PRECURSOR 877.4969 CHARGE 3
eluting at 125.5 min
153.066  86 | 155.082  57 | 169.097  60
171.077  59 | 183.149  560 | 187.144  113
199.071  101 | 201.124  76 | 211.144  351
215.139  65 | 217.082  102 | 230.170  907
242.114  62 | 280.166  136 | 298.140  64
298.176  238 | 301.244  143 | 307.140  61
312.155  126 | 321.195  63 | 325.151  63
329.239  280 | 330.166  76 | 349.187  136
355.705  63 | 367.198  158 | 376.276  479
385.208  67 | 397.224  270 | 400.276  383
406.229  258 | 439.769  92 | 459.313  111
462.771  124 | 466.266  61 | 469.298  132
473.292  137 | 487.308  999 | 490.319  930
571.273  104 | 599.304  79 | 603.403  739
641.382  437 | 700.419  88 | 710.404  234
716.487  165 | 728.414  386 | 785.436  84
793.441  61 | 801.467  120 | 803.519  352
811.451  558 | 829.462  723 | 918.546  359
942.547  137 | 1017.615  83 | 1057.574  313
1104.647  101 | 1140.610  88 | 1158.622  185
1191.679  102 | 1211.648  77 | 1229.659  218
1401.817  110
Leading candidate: [+229.1629]-VASPGSTIDTAPLSSVDSLINK[+229.1629], 0.99
Mods: a TMT 6/10/11-plex tag on the N-terminus and a TMT 6/10/11-plex tag on K22; Calculated mass: 2629.4580 Da; Precursor mass error: +4.1 ppm; Cleavages seen: 19 of 21; Protein: Cingulin (CGN, Q9P2M7); Protein positions: 163-184; Precursor neutral mass: 2629.469 Da
Marked peaks: y1 (376.276); y2 (490.319); y3 (603.403); y4 (716.487); y5 (803.519); y6 (918.546); y7 (1017.615); y8 (1104.647); y9 (1191.679); y11 (1401.817); b1 (329.239); b2 (400.276); b3 (487.308); b5 (641.382); b6 (728.414); b7 (829.462); b8 (942.547); b9 (1057.574); b10 (1158.622); b11 (1229.659); y2-17 (473.292); b3-18 (469.298); b6-18 (710.404); b7-18 (811.451); b10-18 (1140.610); b11-18 (1211.648); a1 (301.244); a3 (459.313); a6 (700.419); a7 (801.467); internal-PG (155.082); internal-AP (169.097); internal-PL-28 (183.149); internal-TI-28 (187.144); internal-DT-18 (199.071); internal-LS (201.124); internal-PL (211.144); internal-TI (215.139); internal-DT (217.082); internal-SPG (242.114); internal-PLS-18 (280.166); internal-PLS (298.176); internal-TID-18 (312.155); internal-TID (330.166); internal-PLSS (385.208); internal-PGSTID (571.273); internal-PLSSVD (599.304); intact tag (230.170)

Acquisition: Species of origin: Homo sapiens. Conditions of this sample: run type: fraction series; material: cells; fraction: 5. Proteolysis was carried out with trypsin. Fragmentation by HCD; spectra measured on Q Exactive HF.